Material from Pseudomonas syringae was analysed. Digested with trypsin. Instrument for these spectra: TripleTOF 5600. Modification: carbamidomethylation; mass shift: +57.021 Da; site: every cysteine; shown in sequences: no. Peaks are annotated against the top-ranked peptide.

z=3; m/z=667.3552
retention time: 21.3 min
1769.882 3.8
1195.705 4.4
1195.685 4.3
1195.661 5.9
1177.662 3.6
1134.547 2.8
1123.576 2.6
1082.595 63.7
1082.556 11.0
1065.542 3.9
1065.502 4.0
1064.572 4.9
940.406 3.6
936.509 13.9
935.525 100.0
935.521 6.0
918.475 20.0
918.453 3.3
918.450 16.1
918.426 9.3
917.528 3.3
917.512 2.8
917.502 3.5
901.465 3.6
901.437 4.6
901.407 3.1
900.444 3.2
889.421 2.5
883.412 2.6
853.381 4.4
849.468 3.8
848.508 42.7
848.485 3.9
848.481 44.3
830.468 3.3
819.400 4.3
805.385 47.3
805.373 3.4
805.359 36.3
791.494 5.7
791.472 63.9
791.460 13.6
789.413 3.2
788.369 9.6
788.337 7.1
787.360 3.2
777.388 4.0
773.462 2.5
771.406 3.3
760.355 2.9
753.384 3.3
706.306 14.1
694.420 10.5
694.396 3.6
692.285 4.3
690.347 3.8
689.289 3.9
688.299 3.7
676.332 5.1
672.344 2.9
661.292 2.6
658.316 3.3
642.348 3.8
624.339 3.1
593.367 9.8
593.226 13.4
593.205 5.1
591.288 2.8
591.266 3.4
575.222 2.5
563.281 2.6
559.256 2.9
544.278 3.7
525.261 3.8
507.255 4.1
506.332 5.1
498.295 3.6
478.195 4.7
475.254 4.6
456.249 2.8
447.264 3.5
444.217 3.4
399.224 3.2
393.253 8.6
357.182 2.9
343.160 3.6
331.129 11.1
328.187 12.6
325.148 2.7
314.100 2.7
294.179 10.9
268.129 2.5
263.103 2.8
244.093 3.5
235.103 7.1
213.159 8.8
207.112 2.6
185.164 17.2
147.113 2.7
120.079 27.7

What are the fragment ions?
y1 +K: 147.113
y2 +F: 294.179
y3 +V: 393.253
y4 +L: 506.332
y5 +S: 593.367
y6 +T: 694.420
y7 +P: 791.460
y8 +G: 848.485
y9 +S: 935.521
y10 +F: 1082.595
y11 +L: 1195.661
b2 +VI: 213.159
b3 +D: 328.187
b4 +F: 475.254
b6 +SN: 676.332
b7 +E: 805.373
b8 +L: 918.453
b9 +F: 1065.542
y7-H2O: 773.462
y8-H2O: 830.468
y9-H2O: 917.512
y10-H2O: 1064.572
y11-H2O: 1177.662
y16-H2O: 1769.882
b5-H2O: 544.278
b6-H2O: 658.316
b7-H2O: 787.360
b7-NH3: 788.337
b8-H2O: 900.444
b8-NH3: 901.437
b10-H2O: 1134.547
a2: 185.164
a4: 447.264
internal-SGPT: 343.160
internal-PTSL: 399.224
internal-FSNE: 478.195
internal-PTSLV: 498.295
Imm-F: 120.079

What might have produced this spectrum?
#1 VIDFSNELFSGPTSLVFK (confidence 99%)

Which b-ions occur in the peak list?
b2, b3, b4, b6, b7, b8 and b9.

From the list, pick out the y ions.
y1, y2, y3, y4, y5, y6, y7, y8, y9, y10 and y11.

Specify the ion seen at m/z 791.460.
Ion y7 is the peak at m/z 791.460: the last 7 residues (PTSLVFK), charge 1+.